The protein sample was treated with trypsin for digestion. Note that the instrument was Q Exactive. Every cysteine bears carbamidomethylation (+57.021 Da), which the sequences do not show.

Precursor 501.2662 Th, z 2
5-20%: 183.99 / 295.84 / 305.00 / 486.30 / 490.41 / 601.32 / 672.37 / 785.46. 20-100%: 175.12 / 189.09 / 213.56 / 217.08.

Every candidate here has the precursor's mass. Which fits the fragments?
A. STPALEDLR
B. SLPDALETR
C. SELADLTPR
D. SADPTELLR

SELADLTPR, candidate C.

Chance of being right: 99%
Peak assignments:
175.12 → y1
217.08 → b2
189.09 → a2
785.46 → y7
672.37 → y6
601.32 → y5
486.30 → y4